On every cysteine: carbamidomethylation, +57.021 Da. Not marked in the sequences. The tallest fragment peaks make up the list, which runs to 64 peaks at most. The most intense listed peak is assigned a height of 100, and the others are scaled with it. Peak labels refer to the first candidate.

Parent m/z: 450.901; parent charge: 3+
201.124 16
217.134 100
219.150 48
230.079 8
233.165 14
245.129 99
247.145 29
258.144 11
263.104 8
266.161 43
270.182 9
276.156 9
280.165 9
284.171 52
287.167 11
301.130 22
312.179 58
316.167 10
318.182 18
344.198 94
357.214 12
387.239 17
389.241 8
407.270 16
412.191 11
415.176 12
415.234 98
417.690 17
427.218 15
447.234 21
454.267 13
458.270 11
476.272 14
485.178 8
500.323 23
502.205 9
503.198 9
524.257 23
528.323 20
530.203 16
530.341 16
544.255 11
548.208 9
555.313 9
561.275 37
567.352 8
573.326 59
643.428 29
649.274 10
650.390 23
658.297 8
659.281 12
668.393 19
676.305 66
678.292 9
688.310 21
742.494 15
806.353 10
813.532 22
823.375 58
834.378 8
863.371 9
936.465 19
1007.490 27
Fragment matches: 284.171 y2; 447.234 y3; 561.275 y4; 676.305 y5; 823.375 y6; 412.191 y6^2; 936.465 y7; 1007.490 y8; 245.129 b2; 344.198 b3; 415.234 b4; 528.323 b5; 266.161 y2-H2O; 544.255 y4-NH3; 658.297 y5-H2O; 659.281 y5-NH3; 806.353 y6-NH3; 217.134 a2; 387.239 a4; 500.323 a5; 219.150 int. FV-CO; 230.079 int. DN; 247.145 int. FV; 263.104 int. FD; 301.130 int. YH; 318.182 int. FVA; 415.176 int. NYH; 530.203 int. DNYH
Putative peptide: PFVALFDNYHK (confidence 99%)
Modified residues: none
Bonds covered: 8 of 10
Protein: Endoribonuclease CG2145-like (LOC113518102, A0A6J1WSG1)
Protein's organism: Galleria mellonella
Residues whose order the peaks leave open: P1-F2, H10-K11

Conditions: The sample was taken from Galleria mellonella. Sample details: material: saliva; time: larva; medium: beeswax. Proteins were subjected to digestion with trypsin. Measured on Q Exactive HF.